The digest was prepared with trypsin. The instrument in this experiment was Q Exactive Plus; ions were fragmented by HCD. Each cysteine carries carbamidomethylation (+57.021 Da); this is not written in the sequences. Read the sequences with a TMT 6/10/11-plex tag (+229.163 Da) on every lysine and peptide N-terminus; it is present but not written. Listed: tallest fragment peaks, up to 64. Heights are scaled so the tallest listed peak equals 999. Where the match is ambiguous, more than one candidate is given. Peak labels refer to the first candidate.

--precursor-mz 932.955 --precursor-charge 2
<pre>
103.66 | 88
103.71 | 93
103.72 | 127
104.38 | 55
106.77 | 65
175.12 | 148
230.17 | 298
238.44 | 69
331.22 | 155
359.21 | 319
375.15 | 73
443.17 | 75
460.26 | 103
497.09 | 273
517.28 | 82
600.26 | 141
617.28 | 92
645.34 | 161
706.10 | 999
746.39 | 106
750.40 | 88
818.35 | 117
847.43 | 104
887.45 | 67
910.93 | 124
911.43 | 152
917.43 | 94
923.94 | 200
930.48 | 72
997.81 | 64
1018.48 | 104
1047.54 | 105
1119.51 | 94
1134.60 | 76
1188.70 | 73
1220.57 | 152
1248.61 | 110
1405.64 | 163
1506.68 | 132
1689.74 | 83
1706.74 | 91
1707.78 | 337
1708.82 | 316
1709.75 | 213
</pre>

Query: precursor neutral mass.
It comes to 1863.895 Da, via (m/z − 1.00728) × 2.

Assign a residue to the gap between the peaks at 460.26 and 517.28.
The interval measures 57.02 and matches glycine (G), residue mass 57.02.

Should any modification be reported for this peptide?
No, there is none to report.

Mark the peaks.
y1	175.12
y5	617.28
y7	818.35
y8	917.43
y9	1018.48
y10	1119.51
y11	1220.57
y13	1405.64
y14	1506.68
b1	359.21
b2	460.26
b3	517.28
b4	645.34
b5	746.39
b6	847.43
b8	1047.54
b9	1134.60
b10	1248.61
y3-NH3	375.15
y5-NH3	600.26
b7-H2O	930.48
a1	331.22
prec-H2O 2+	923.94
internal PQGC	443.17
tag ion	230.17

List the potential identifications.
ETGQTTTVSNPQGCR
Posterior probability: 99%